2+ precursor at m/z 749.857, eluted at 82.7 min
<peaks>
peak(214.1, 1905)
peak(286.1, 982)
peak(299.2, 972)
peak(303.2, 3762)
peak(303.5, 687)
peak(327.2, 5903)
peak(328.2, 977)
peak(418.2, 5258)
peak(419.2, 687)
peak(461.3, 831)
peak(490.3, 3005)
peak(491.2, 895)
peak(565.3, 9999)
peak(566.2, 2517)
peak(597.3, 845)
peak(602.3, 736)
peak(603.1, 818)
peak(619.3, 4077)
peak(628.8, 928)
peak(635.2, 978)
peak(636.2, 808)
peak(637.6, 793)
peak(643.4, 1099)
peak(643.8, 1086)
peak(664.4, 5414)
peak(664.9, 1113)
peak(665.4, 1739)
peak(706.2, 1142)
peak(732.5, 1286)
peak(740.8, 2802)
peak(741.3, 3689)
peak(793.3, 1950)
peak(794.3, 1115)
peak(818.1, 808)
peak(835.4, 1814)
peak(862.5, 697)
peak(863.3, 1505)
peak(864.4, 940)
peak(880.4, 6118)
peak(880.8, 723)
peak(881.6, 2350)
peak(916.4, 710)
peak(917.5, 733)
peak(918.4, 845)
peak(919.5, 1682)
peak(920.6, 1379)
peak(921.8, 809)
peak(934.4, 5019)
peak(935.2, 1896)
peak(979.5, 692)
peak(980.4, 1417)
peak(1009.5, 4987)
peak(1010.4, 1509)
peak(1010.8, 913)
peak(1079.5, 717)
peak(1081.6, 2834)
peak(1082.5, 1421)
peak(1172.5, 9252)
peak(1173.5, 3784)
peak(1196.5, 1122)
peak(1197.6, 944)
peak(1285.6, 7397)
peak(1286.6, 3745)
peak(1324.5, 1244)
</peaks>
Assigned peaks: 303.2 [y2 +QR], 418.2 [y3 +D], 565.3 [y4 +F], 664.4 [y5 +V], 793.3 [y6 +E], 880.4 [y7 +S], 1009.5 [y8 +E], 1172.5 [y9 +Y], 1285.6 [y10 +L], 643.4 [y10²⁺], 214.1 [b2 +NV], 327.2 [b3 +L], 490.3 [b4 +Y], 619.3 [b5 +E], 706.2 [b6 +S], 835.4 [b7 +E], 934.4 [b8 +V], 1081.6 [b9 +F], 1196.5 [b10 +D], 1324.5 [b11 +Q], 286.1 [y2-NH3], 862.5 [y7-H2O], 602.3 [b5-NH3], 916.4 [b8-H2O], 917.5 [b8-NH3], 299.2 [a3], 741.3 [parent-H2O²⁺], 419.2 [y3 13C], 491.2 [b4 13C], 566.2 [y4 13C], 794.3 [y6 13C], 935.2 [b8 13C], 1010.4 [y8 13C], 1082.5 [b9 13C], 1173.5 [y9 13C], 1197.6 [b10 13C], 1286.6 [y10 13C]
Candidate: NVLYESEVFDQR (confident)
Modifications: none | Elemental formula: C66H99N17O23 | Explained intensity: 78% | Backbone bonds with an ion: 10 of 11 | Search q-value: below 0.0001 | Observed mass: 1497.699 Da | Order taken from the database: N1-V2

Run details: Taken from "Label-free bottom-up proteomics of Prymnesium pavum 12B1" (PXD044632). This one is from Prymnesium parvum. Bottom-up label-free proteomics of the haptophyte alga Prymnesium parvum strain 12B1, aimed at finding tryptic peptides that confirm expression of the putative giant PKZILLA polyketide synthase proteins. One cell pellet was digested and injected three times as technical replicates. Sample details: strain: 12B1; material: lyophilized cell pellet; extract: tryptic peptides (urea/SDS lysate). Digestion of the proteins employed trypsin. Mass spectrometer Orbitrap Fusion, fragmentation CID. Fragment tolerance: 0.5 m/z.